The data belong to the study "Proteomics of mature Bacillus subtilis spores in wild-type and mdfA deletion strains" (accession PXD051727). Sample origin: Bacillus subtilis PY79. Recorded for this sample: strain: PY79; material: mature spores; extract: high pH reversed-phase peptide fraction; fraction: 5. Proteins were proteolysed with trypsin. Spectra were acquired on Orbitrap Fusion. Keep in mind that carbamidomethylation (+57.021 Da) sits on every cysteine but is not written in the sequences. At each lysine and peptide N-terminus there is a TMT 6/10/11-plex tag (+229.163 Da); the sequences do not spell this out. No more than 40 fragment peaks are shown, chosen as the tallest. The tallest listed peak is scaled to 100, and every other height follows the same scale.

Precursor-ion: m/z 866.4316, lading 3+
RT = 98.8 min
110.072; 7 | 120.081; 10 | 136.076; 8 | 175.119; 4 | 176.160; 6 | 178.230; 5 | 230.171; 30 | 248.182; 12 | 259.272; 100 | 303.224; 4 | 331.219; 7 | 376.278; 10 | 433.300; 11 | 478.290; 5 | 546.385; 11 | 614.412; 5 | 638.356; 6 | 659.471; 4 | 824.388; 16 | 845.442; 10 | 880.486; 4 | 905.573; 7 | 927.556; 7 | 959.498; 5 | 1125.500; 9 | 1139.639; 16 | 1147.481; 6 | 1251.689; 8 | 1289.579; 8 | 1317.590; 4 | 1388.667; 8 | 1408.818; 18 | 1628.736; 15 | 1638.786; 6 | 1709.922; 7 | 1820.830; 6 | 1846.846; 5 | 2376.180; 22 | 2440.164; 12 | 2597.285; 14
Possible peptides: {"TFACDWDGIVPDM[+15.9949]YILGK + a sodium ion in place of a proton (+21.982 Da) (site open)": "90%"}
Neutral mass: 2596.273 Da
Fragment assignments:
m/z 120.081: immonium F
m/z 136.076: immonium Y
m/z 230.171: tag ion
m/z 303.224: a1
m/z 331.219: b1
m/z 376.278: y1
m/z 433.300: y2
m/z 478.290: b2
m/z 546.385: y3
m/z 659.471: y4
m/z 824.388: b5
m/z 905.573: y6-CH4SO
m/z 1147.481: b7
m/z 1317.590: b9
m/z 1628.736: b12
m/z 1709.922: y13-CH4SO
m/z 2597.285: prec